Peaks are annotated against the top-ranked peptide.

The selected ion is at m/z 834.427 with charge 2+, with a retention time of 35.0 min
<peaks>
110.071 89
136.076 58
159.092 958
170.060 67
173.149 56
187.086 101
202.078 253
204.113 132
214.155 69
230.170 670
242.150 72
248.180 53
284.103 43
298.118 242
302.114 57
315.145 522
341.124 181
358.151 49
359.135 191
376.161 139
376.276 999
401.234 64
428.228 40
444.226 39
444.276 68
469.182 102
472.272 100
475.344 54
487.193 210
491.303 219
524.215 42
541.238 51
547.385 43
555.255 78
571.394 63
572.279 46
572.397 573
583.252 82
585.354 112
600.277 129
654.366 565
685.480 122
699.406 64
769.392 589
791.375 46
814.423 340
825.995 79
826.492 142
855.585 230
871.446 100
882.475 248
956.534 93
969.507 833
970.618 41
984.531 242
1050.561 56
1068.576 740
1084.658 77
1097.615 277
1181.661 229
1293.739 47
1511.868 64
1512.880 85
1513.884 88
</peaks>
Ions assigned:
136.076,imm. Y
159.092,imm. W
214.155,int QI-CO
230.170,cleaved tag
242.150,int QI
302.114,int DW
315.145,int WQ
341.124,b3-H2O
359.135,b3
376.276,y1
428.228,int WQI
469.182,b4-H2O
487.193,b4
491.303,y2
572.279,a5
583.252,b5-NH3
600.277,b5
654.366,y3
769.392,y4
882.475,y5
969.507,y6
1050.561,y7-H2O
1068.576,y7
1181.661,y8
Peptide: GDWQIVSIDYDK[TMT6plex], probability 0.99
Chemical formula: C73[13C]4H115N16[15N]O24 | Backbone bonds with an ion: 9 of 11 | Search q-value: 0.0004 | Source protein: Uncharacterized protein (EU348_16825, A0A411DQW5) | Neutral mass: 1666.839 Da | Order not shown by the fragments: G1-W3

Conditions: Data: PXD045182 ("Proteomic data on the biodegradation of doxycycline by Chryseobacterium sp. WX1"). The sample under study is from Chryseobacterium sp. P567. Recorded for this sample: strain: WX1; material: cells; time: 24 h; medium: doxycycline degradation medium. The proteins were cleaved with trypsin. Instrument: Orbitrap Exploris 480, HCD.